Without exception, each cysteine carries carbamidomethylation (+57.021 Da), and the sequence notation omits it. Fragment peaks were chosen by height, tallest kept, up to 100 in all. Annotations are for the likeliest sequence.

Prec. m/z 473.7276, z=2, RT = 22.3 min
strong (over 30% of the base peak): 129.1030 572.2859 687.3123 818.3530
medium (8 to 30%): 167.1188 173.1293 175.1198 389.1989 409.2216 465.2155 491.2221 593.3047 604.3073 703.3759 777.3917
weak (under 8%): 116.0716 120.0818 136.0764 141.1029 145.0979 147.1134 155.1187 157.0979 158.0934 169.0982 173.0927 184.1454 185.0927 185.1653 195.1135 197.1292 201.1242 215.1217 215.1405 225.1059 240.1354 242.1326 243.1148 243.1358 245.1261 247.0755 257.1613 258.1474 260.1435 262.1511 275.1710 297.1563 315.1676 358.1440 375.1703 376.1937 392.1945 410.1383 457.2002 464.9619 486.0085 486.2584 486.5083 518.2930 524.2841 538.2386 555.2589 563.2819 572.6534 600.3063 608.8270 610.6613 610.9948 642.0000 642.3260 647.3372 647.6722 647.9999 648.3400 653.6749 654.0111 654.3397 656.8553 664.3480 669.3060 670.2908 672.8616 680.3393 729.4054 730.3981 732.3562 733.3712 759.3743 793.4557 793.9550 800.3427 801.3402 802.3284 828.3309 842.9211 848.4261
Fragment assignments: y1 +R (175.1198) | y2 +S (262.1511) | y3 +F (409.2216) | y4 +Y (572.2859) | y5 +D (687.3123) | y6 +M (818.3530) | b2 +KM (260.1435) | b3 +D (375.1703) | b4 +Y (538.2386) | y1-NH3 (158.0934) | y2-NH3 (245.1261) | y3-NH3 (392.1945) | y4-NH3 (555.2589) | y5-H2O (669.3060) | y5-NH3 (670.2908) | y6-H2O (800.3427) | b2-H2O (242.1326) | b2-NH3 (243.1148) | b3-NH3 (358.1440) | parent-NH3^2 (465.2155) | MD internal (247.0755) | MDY internal (410.1383) | imm(F) (120.0818) | imm(Y) (136.0764)
Best hit: KMDYFSR
Confidence in the match: 99%
Elemental formula: C42H63N11O12S
Theoretical neutral mass: 945.4378 Da
Explained intensity: 48%
Bonds covered: 6 of 6
Organism: Homo sapiens
Neutral mass: 945.441 Da
Order not shown by the fragments: none

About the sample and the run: The material is from Homo sapiens. Acquired with HCD fragmentation.